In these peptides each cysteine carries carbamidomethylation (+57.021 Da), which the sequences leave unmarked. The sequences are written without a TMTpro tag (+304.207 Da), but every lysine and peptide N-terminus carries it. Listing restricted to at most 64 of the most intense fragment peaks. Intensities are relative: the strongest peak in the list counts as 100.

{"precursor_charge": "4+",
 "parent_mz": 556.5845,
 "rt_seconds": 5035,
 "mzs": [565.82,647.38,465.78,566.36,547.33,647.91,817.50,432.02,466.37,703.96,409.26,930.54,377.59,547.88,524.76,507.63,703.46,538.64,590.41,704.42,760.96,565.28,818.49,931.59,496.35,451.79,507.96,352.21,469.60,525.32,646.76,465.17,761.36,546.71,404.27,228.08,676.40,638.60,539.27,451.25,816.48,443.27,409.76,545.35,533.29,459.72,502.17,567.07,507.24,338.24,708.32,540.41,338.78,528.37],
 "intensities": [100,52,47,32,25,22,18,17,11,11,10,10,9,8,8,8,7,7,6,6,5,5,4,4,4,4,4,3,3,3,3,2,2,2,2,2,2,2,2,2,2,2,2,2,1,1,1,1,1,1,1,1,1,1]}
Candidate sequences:
1) VWINIYPDRPLTK (confidence 99%)
Mods: only the fixed ones
Molecular formula: C93[13C]14H169N21[15N]4O25
Calculated mass: 2222.3073 Da
Precursor error: +0.7 ppm
Source protein: Large ribosomal subunit protein uL16 (rplP, A0A291QDE3)
Stretches of unproven order: P7-K13
Fragment assignments:
* 565.82 = y7++
* 377.59 = y7+++
* 647.38 = y8++
* 432.02 = y8+++
* 703.96 = y9++
* 760.96 = y10++
* 404.27 = b1+
* 590.41 = b2+
* 703.46 = b3+
* 409.26 = b4++
* 930.54 = b5+
* 465.78 = b5++
* 547.33 = b6++
* 817.50 = b4+ or y11++
* 931.59 = b5+ 13C

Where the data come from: Origin (species): Streptomyces formicae. Conditions of this sample: material: whole-cell biomass; medium: SFM agar; time: 5 days growth. The peptides result from digestion with trypsin. Precursors were fragmented using CID; instrument: Orbitrap Eclipse. Expect fragment mass errors of up to 0.5 m/z.